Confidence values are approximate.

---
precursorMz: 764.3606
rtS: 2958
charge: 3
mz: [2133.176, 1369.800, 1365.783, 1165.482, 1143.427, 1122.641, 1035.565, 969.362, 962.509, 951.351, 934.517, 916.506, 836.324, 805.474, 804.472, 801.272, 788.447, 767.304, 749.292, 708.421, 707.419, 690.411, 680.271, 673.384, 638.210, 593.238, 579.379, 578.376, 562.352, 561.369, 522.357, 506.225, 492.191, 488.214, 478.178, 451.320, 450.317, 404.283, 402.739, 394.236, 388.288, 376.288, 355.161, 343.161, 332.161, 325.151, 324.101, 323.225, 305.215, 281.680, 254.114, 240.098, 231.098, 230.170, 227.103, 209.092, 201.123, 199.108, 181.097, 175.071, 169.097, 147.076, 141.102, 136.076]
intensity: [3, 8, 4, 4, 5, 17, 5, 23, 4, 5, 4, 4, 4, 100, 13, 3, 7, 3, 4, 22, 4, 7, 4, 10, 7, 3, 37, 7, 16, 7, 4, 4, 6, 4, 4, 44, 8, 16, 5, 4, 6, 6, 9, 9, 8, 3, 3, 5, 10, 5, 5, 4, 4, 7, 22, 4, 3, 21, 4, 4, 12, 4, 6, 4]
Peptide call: SSPAYC[+57.0215]TSSSDITEPEQK[+304.2071]
Chance of being right: 99%
Not ruled out: nothing close
Modified residues: carbamidomethylation on C6 and a TMTpro tag on K18
Molecular formula: C89[13C]7H152N22[15N]2O38S
Bonds covered: 11 of 17
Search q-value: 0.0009
Species: Rattus norvegicus
Observed mass: 2290.060 Da
Stretches of unproven order: P3-A4, C6-T7, S8-D11
Ions assigned:
  451.320 y1
  579.379 y2
  708.421 y3
  805.474 y4
  934.517 y5
  1035.565 y6
  175.071 b2
  343.161 b4
  506.225 b5
  767.304 b7
  1143.427 b11
  561.369 y2-H2O
  562.352 y2-NH3
  281.680 y2-NH3 2+
  690.411 y3-H2O
  788.447 y4-NH3
  394.236 y4-H2O 2+
  916.506 y5-H2O
  254.114 b3-H2O
  325.151 b4-H2O
  488.214 b5-H2O
  749.292 b7-H2O
  836.324 b8-H2O
  147.076 a2
  141.102 internal-PA-CO
  169.097 internal-PA
  199.108 internal-EP-CO
  209.092 internal-EP-H2O
  227.103 internal-EP
  231.098 internal-TE
  324.101 internal-YC[+57.0215]
  332.161 internal-PAY
  355.161 internal-PEQ
  492.191 internal-PAYC[+57.0215]
  593.238 internal-PAYC[+57.0215]T
  680.271 internal-PAYC[+57.0215]TS
  136.076 Imm-Y
  305.215 cleaved tag

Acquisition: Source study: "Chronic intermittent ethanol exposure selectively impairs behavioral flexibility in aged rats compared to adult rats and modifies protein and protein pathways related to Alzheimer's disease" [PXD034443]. Sample species: Rattus norvegicus. Sample conditions: material: hippocampus; time: young adult (8 weeks old at start); tmt mix: ethanol gavage and water gavage rats; fraction: 2. Digestion was done with trypsin. Analysis was carried out on Q Exactive HF.